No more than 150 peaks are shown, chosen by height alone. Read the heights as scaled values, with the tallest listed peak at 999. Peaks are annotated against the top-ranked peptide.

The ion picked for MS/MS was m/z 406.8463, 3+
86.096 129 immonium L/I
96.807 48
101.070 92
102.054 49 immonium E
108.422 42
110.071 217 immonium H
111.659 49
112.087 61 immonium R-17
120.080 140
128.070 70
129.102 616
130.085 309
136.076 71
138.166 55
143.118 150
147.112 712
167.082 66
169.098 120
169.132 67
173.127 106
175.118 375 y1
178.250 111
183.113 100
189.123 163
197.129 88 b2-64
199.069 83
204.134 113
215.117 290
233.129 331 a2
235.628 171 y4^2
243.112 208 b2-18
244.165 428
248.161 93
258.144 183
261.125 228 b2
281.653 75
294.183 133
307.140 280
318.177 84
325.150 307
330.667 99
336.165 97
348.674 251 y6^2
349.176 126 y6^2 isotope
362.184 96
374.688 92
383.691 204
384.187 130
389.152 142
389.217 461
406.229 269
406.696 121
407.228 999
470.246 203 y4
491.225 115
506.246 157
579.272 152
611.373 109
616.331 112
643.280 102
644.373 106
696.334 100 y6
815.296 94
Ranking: {"M(+15.99)IM(+15.99)DPEHGTR": "probable"}
Monoisotopic mass: 1217.5169 Da
Precursor neutral mass: 1217.517 Da
Order taken from the database: M1-I2, M3-D4, P5-E6, H7-T9

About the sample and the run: Recorded for this sample: organism: Saccharomyces cerevisiae. Digestion was done with trypsin. The spectra were recorded with HCD fragmentation.